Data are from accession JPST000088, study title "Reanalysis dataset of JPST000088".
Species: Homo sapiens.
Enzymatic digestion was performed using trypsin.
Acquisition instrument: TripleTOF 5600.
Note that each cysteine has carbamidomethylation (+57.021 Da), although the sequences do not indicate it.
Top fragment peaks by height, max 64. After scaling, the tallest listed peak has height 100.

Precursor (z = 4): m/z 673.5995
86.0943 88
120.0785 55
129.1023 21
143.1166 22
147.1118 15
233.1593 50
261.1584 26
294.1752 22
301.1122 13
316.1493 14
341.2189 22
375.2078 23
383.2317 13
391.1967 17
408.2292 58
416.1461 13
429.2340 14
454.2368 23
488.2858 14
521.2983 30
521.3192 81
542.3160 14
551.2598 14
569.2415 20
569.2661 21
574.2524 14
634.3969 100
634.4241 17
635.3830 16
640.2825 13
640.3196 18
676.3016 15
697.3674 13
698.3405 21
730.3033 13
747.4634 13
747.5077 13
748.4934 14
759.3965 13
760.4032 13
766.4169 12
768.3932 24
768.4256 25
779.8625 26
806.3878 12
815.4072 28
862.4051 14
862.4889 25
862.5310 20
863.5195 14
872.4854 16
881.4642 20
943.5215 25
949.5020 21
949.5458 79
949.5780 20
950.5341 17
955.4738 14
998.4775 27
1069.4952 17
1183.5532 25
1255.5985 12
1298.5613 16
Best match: FLNGEDWKPGALDDALSDILINFK (good)
Mods: none | Chemical formula: C124H187N29O38 | Error: +3.6 ppm | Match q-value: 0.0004 | Source protein: Chloride channel CLIC-like protein 1 (CLCC1, Q96S66) | Taxon: Homo sapiens
Peak labels: y1 147.1118; y3 408.2292; y4 521.2983; y5 634.3969; y6 747.4634; y7 862.4889; y8 949.5458; b2 261.1584; b3 375.2078; b6 676.3016; b14^2+ 779.8625; y1-H2O 129.1023; y3-NH3 391.1967; b9-H2O 1069.4952; b15-H2O^2+ 806.3878; internal NGE 301.1122; internal LSD 316.1493; internal LIN 341.2189; internal LSDI 429.2340; internal LINF 488.2858; imm(L/I) 86.0943; imm(F) 120.0785